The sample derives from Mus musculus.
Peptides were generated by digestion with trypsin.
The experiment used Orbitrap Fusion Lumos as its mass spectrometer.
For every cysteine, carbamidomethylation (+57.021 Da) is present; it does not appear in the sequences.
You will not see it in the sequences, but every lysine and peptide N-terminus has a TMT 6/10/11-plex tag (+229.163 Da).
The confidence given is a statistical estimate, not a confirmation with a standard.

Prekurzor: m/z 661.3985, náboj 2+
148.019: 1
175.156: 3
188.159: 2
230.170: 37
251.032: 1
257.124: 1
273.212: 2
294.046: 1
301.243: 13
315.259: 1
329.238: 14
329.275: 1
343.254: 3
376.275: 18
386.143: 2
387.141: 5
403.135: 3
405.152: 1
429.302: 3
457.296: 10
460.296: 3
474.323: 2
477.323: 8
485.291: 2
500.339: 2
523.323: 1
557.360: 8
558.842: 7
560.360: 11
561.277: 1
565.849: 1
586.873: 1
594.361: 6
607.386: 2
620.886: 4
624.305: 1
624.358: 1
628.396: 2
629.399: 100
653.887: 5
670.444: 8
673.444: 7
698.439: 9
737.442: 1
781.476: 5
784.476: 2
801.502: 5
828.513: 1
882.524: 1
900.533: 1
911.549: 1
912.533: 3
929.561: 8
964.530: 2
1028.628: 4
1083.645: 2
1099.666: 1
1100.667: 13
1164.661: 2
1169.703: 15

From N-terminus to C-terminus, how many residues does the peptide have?
7 residues.

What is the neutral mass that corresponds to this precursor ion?
It is 1320.782 Da, since (m/z − 1.00728) × 2 gives that value.

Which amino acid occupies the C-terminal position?
K, that is, lysine.

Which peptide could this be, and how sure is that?
VQQLM[Oxidation]TK
Match probability: 99%

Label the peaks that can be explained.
{"y1": 376.275, "y2": 477.323, "y3": 624.358, "y4": 737.442, "b1": 329.238, "b2": 457.296, "b4": 698.439, "y2-NH3": 460.296, "y3-CH4SO": 560.360, "y4-CH4SO": 673.444, "y5-CH4SO": 801.502, "y6-CH4SO": 929.561, "b5-CH4SO": 781.476, "b6-CH4SO": 882.524, "a1": 301.243, "a2": 429.302, "a3": 557.360, "a4": 670.444, "p-CH4SO(2+)": 629.399, "whole tag": 230.170}

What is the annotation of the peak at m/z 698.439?
Ion b4 is the peak at m/z 698.439: the first 4 residues (VQQL), charge 1+.

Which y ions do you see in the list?
y1, y2, y3 and y4.